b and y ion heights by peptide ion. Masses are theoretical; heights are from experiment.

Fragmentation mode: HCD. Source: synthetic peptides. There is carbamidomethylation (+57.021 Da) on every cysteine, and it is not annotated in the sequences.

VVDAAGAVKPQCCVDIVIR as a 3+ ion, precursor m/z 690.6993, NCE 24
```
#1 (936.477 | 100) <y17^2>
#2 (807.926 | 96) <y14^2>
#3 (843.445 | 50) <y15^2>
#4 (199.144 | 25) <b2>
#5 (878.964 | 23) <y16^2>
#6 (314.171 | 20) <b3>
#7 (743.897 | 17) <y12^2>
#8 (694.363 | 15) <y11^2>
#9 (385.208 | 13) <b4>
#10 (456.245 | 12) <b5>
#11 (779.416 | 11) <y13^2>
#12 (630.315 | 10) <y10^2>
#13 (1259.624 | 10) <y10>
#14 (986.011 | 6) <y18^2>
#15 (584.304 | 4) <b7>
#16 (500.355 | 4) <y4>
#17 (175.119 | 3) <y1>
#18 (615.382 | 3) <y5>
#19 (513.267 | 3) <b6>
#20 (728.358 | 2) <b14^2>
#21 (387.271 | 2) <y3>
#22 (683.372 | 2) <b8>
#23 (581.789 | 1) <y9^2>
```

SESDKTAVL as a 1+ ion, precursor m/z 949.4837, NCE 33
```
#1 (719.321 | 100) <b7>
#2 (648.284 | 90) <b6>
#3 (818.389 | 72) <b8>
#4 (217.082 | 44) <b2>
#5 (547.236 | 38) <b5>
#6 (419.141 | 31) <b4>
#7 (304.114 | 14) <b3>
#8 (531.350 | 13) <y5>
#9 (733.409 | 9) <y7>
```

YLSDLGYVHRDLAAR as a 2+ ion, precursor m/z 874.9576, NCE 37
```
#1 (635.854 | 100) <y11^2>
#2 (430.277 | 74) <y4>
#3 (175.119 | 69) <y1>
#4 (277.155 | 26) <b2>
#5 (545.304 | 24) <y5>
#6 (1319.638 | 19) <b11>
#7 (479.214 | 12) <b4>
#8 (579.312 | 10) <y10^2>
#9 (317.193 | 7) <y3>
#10 (246.156 | 5) <y2>
#11 (736.884 | 4) <y13^2>
#12 (1574.796 | 4) <b14>
#13 (469.270 | 4) <y8^2>
#14 (419.736 | 3) <y7^2>
#15 (812.383 | 3) <b7>
#16 (649.319 | 3) <b6>
```

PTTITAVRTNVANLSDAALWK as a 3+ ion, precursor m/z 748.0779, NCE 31
```
#1 (915.497 | 100) <y17^2>
#2 (1022.563 | 77) <y19^2>
#3 (1073.087 | 48) <y20^2>
#4 (333.192 | 42) <y2>
#5 (199.108 | 42) <b2>
#6 (972.039 | 40) <y18^2>
#7 (864.973 | 28) <y16^2>
#8 (300.155 | 26) <b3>
#9 (790.409 | 24) <y7>
#10 (147.113 | 23) <y1>
#11 (588.350 | 19) <y5>
#12 (829.455 | 17) <y15^2>
#13 (1017.536 | 16) <y9>
#14 (446.276 | 15) <y3>
#15 (670.370 | 14) <b13^2>
#16 (903.493 | 13) <y8>
#17 (703.377 | 11) <y6>
#18 (413.239 | 11) <b4>
#19 (577.830 | 11) <b11^2>
#20 (1055.584 | 9) <b10>
#21 (863.460 | 8) <b17^2>
#22 (827.942 | 8) <b16^2>
#23 (1088.573 | 8) <y10>
#24 (613.349 | 6) <b12^2>
#25 (779.920 | 6) <y14^2>
#26 (528.296 | 6) <b10^2>
```

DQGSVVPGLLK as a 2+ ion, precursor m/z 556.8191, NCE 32
```
#1 (527.355 | 100) <y5>
#2 (869.545 | 81) <y9>
#3 (244.093 | 55) <b2>
#4 (626.424 | 37) <y6>
#5 (147.113 | 31) <y1>
#6 (725.492 | 21) <y7>
#7 (853.441 | 20) <b9>
#8 (812.524 | 17) <y8>
#9 (301.114 | 14) <b3>
#10 (260.197 | 7) <y2>
#11 (388.146 | 7) <b4>
#12 (586.283 | 3) <b6>
#13 (430.302 | 2) <y4>
#14 (373.281 | 2) <y3>
```